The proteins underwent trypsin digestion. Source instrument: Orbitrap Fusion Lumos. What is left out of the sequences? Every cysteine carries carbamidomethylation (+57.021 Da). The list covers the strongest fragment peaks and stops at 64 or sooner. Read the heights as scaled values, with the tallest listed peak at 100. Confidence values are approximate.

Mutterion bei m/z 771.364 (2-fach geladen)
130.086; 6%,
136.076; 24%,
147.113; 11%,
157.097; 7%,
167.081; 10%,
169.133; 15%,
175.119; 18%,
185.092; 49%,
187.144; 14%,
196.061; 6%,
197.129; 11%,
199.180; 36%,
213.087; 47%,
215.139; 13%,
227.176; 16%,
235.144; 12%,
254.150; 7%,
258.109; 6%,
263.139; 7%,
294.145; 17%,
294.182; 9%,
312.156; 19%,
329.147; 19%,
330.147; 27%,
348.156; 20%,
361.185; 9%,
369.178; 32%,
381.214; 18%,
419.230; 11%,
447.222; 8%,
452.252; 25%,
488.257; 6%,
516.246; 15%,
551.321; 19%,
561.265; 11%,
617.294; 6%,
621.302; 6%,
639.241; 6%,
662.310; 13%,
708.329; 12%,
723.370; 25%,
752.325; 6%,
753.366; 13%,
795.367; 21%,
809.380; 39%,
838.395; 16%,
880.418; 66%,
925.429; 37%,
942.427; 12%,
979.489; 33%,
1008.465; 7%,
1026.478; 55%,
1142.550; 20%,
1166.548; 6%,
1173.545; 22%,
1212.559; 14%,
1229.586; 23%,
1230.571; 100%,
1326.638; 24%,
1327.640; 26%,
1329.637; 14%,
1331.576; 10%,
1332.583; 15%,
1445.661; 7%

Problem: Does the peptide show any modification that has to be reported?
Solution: None.

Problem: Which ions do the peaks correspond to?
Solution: y1 (147.113); y2 (294.182); y3 (381.214); y4 (452.252); y5 (551.321); y7 (723.370); y8 (838.395); y9 (925.429); y10 (1026.478); y11 (1173.545); y12 (1230.571); y13 (1329.637); b2 (213.087); b3 (312.156); b4 (369.178); b5 (516.246); b6 (617.294); y1-NH3 (130.086); y10-H2O (1008.465); y12-H2O (1212.559); b3-H2O (294.145); a2 (185.092); int(VG) (157.097); int(PV-CO) (169.133); int(PV) (197.129); int(PVG) (254.150)

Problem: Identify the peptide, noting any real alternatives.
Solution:
- DPVGFTSDGDVASFK [confident]

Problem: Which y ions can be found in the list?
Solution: y1, y2, y3, y4, y5, y7, y8, y9, y10, y11, y12 and y13.

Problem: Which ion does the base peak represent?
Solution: For m/z 1230.571, the assignment is y12: the last 12 residues (GFTSDGDVASFK), charge 1+.

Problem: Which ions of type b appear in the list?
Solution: b2, b3, b4, b5 and b6.

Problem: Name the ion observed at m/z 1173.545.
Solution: The annotation at m/z 1173.545 is y11, which stands for the last 11 residues (FTSDGDVASFK), charge 1+.